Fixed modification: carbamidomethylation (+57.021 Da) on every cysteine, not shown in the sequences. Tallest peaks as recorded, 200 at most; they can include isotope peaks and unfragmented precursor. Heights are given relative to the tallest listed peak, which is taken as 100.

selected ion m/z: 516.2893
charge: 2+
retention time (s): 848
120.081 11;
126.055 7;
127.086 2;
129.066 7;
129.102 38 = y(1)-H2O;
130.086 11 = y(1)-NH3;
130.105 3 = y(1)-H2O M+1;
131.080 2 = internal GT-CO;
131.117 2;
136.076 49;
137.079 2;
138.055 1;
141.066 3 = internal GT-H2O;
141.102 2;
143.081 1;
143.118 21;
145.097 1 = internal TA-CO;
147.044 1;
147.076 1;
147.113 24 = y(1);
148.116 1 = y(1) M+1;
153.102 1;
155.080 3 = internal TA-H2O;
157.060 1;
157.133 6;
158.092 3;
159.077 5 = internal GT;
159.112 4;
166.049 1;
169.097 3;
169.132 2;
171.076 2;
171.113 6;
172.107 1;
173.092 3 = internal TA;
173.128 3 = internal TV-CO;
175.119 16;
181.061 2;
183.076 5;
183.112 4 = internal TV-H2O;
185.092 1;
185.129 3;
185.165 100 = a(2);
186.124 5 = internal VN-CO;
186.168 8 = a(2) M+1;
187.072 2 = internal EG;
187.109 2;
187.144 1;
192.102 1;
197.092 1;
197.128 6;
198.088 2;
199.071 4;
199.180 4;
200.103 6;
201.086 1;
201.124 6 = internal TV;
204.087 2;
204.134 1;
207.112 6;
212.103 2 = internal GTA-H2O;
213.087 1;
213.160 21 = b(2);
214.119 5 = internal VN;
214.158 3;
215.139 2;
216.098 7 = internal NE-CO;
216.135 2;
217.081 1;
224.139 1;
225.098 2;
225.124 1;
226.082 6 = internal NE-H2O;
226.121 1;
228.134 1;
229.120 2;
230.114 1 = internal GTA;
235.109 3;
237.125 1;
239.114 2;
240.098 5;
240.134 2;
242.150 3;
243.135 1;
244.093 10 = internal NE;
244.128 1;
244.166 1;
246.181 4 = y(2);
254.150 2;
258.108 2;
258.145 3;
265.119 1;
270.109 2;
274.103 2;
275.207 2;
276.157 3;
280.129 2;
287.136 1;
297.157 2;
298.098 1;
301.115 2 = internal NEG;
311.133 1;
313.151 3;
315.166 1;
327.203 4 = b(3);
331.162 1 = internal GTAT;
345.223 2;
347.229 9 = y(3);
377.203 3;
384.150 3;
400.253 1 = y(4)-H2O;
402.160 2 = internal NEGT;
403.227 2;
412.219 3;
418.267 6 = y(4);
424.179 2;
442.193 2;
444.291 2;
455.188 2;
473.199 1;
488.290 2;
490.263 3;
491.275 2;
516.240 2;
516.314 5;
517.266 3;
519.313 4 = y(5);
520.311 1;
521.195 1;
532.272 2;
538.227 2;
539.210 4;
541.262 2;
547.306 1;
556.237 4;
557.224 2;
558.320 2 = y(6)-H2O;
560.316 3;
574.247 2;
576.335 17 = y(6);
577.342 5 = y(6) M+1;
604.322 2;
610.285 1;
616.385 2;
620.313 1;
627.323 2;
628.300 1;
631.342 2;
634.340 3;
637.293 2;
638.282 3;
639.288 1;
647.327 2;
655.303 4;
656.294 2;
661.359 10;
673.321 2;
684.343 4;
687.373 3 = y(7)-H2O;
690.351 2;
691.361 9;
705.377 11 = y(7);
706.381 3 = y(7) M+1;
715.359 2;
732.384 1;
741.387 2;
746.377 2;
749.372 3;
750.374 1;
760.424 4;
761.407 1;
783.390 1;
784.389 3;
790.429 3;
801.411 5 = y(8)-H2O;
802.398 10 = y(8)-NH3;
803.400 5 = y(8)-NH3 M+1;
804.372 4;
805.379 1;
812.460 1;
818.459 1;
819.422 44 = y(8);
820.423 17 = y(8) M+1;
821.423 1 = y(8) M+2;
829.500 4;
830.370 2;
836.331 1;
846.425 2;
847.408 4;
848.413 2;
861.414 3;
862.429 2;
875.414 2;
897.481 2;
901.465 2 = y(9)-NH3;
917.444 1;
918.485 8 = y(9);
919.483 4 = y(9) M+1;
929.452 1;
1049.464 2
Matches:
#1 LVNEGTATVK, very strong
Mods: none; Molecular formula: C44H78N12O16; Intensity explained: 50%; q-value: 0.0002; Order not shown by the fragments: none

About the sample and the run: Protease for the digest: trypsin. Instrument: Q Exactive HF, HCD.